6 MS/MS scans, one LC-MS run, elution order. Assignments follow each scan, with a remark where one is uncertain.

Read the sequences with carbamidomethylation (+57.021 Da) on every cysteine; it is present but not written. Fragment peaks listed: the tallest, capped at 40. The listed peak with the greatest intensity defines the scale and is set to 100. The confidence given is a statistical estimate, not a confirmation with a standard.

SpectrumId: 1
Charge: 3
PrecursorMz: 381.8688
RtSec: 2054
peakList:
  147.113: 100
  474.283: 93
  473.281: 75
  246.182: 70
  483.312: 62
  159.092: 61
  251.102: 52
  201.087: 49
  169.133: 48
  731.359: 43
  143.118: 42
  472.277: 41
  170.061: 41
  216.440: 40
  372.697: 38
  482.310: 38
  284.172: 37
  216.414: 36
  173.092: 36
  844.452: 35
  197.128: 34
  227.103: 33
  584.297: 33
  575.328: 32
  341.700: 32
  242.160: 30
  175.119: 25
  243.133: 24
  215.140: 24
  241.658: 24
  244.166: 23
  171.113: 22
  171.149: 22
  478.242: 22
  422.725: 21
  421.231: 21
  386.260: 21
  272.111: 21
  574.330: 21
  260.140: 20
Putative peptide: VAELFYHHK, 99%
Explained peaks: 147.113: y1, 284.172: y2, 421.231: y3, 584.297: y4, 731.359: y5, 844.452: y6, 422.725: y6^2, 171.113: b2, 478.242: y7-18^2, 143.118: a2

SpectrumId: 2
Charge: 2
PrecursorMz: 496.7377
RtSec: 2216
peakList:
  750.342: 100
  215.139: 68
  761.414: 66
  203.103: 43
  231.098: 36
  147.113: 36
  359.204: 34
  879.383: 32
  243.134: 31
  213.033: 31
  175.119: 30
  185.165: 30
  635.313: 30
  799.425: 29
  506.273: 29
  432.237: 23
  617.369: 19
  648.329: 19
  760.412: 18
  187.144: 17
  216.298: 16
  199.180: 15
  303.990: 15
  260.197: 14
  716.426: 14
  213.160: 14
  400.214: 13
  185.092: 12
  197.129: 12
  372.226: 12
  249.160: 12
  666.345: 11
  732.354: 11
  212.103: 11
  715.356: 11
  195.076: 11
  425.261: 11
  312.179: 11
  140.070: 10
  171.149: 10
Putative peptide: LEDEFPSR, 99%
Explained peaks: 175.119: y1, 359.204: y3, 506.273: y4, 635.313: y5, 750.342: y6, 879.383: y7, 243.134: b2, 215.139: a2

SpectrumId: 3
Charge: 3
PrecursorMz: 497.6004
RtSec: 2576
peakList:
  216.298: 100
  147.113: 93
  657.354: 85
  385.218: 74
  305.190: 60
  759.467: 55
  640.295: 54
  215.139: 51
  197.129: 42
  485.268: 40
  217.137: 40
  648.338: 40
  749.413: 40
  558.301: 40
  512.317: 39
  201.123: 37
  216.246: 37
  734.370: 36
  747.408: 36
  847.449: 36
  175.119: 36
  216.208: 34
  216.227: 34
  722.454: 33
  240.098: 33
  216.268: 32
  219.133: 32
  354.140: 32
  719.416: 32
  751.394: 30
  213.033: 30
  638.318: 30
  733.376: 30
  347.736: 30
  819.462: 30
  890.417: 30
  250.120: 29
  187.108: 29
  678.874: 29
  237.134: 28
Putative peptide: IERLPLEGSTM(+15.99)TK, 90%
Explained peaks: 147.113: y1, 640.295: y6, 512.317: b4, 305.190: b5^2, 722.454: b6, 215.139: a2

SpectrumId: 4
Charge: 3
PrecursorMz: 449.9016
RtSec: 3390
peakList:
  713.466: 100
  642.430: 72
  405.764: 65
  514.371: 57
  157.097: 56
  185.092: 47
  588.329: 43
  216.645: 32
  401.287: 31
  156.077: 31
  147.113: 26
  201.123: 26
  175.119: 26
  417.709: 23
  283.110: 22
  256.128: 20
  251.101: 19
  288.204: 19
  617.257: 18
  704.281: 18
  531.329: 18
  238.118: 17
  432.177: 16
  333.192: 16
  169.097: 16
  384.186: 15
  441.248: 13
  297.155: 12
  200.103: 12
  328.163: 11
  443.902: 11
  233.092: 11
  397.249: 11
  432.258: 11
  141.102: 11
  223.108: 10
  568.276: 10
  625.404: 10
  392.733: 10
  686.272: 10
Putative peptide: RTEDDSLVVWK, 90%
Explained peaks: 147.113: y1, 333.192: y2, 432.258: y3, 531.329: y4, 617.257: b5, 704.281: b6, 686.272: b6-18, 443.902: precursor-18^3
Likely also present: SPAQILLR (2+), giving 175.119: y1, 185.092: b2, 256.128: b3, 288.204: y2, 384.186: b4, 401.287: y3, 514.371: y4, 642.430: y5, 713.466: y6

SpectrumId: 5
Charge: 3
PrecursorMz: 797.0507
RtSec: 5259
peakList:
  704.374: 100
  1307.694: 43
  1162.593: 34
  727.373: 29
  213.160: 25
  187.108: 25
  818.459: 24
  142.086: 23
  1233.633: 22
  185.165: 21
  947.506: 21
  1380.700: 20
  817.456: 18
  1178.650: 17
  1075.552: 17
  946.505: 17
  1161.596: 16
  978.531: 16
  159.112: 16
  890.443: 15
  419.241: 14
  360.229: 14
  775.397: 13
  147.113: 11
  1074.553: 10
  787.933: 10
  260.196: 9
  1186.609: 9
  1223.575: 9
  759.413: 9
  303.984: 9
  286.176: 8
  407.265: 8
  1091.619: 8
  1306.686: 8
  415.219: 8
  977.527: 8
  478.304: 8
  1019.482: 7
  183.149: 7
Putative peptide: LPPEPGLPDSYGFEYPSDVGPR, 60%
Explained peaks: 727.373: y7, 890.443: y8, 1019.482: y9, 1223.575: b12, 183.149: a2

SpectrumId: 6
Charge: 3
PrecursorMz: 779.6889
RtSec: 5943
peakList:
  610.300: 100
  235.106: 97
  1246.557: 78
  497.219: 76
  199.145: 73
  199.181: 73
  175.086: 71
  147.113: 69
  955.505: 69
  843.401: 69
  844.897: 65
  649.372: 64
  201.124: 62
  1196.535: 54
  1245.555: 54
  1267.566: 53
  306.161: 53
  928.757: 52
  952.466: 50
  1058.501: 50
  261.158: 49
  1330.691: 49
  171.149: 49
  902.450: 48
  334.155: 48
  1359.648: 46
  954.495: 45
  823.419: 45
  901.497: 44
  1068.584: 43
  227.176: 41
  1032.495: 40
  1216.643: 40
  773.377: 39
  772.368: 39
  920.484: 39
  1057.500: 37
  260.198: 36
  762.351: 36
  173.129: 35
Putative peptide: DFPEYTFAVADEEDFATELK, 90%
Explained peaks: 147.113: y1, 260.198: y2, 823.419: y7, 952.466: y8, 1196.535: y10, 1267.566: y11, 843.401: y15^2, 235.106: a2

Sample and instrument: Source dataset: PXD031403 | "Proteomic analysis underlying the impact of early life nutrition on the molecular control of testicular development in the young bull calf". The sample was sourced from Bos taurus. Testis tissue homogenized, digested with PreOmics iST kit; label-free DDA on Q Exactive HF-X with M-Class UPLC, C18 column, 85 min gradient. Sample conditions: material: testes parenchyma. Digestion: trypsin. The fragments were produced by HCD.